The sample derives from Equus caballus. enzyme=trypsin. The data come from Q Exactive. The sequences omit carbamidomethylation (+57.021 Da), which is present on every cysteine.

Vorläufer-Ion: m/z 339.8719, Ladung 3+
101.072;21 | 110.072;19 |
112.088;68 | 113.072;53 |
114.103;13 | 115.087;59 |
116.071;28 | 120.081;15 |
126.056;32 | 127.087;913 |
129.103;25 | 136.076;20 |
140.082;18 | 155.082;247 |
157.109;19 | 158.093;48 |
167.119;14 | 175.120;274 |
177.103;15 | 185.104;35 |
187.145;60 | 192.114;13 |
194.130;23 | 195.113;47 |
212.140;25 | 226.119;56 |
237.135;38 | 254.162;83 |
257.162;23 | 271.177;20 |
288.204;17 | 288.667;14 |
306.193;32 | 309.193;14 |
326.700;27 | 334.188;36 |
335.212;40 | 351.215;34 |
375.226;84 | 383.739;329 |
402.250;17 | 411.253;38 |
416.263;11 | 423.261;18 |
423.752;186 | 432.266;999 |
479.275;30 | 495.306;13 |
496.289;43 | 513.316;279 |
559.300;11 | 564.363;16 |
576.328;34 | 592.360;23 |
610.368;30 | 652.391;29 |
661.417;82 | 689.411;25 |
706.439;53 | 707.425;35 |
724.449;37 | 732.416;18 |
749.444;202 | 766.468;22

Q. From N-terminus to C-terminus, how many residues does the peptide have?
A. Peptide length = 9 residues.

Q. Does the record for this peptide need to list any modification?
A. Modifications to report: none.

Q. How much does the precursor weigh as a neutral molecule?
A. By the relation M = (m/z − 1.00728) × 3, M is 1016.594 Da.

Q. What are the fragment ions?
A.
mz,ion
432.27,y7²⁺
127.09,a2
383.74,y6²⁺
513.32,y4
175.12,y1
155.08,b2
749.44,y6-NH3
423.75,y7-NH3²⁺
375.23,y6-NH3²⁺
254.16,internal PR
112.09,immonium R-NH3
226.12,internal PQ
158.09,y1-NH3
195.11,internal PP
496.29,y4-NH3
335.21,y5²⁺
351.22,internal PPR
576.33,internal PPRPQ
479.28,internal PRPQ
652.39,y5-NH3
326.70,y5-NH3²⁺
689.41,internal PPRPQL
592.36,internal PRPQL
257.16,y4²⁺
766.47,y6
101.07,immonium Q
271.18,y2-NH3
157.11,y1-H2O
288.20,y2
167.12,internal PP-CO
495.31,y4-H2O
416.26,y3

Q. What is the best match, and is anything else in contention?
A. GPPPRPQLR (99%)

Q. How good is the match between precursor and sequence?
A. The deviation from the calculated m/z of 339.8699 is +5.8 ppm.

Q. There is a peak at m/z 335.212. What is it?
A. The peak at m/z 335.212 belongs to y5²⁺, i.e. the last 5 residues (RPQLR), charge 2+.